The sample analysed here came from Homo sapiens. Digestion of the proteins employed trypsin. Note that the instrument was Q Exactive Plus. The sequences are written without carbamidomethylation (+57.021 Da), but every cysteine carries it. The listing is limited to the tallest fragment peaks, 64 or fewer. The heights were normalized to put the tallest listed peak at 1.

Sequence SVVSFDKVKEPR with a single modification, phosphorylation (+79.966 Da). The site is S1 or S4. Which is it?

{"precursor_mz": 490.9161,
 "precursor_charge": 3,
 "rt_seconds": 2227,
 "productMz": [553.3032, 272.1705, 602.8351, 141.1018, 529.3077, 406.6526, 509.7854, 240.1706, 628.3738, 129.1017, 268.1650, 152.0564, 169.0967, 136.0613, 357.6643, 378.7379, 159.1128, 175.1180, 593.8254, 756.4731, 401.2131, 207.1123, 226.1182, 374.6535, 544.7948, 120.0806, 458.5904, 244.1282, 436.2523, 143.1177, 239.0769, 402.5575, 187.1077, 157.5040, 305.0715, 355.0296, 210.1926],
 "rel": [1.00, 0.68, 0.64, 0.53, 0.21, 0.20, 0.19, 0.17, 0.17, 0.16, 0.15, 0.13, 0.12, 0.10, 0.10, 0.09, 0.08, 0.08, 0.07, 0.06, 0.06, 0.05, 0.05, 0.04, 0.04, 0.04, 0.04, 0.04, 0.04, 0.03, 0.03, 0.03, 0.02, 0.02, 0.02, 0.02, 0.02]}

Looking at y9^2 at 553.3032 and y10^2 at 602.8351, the match is with S1, not with S4. The residue carrying it is S1: S(ph)VVSFDKVKEPR.

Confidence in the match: high, 99%
Interpreted peaks:
553.3032,y9^2
272.1705,y2
602.8351,y10^2
529.3077,y4
509.7854,y8^2
628.3738,y5
268.1650,b3-H3PO4
169.0967,b2-H3PO4
378.7379,y6^2
159.1128,internal VS-CO
175.1180,y1
593.8254,y10-H2O^2
756.4731,y6
401.2131,y3
120.0806,F immonium
244.1282,internal DK
436.2523,y7^2
239.0769,a2
187.1077,internal VS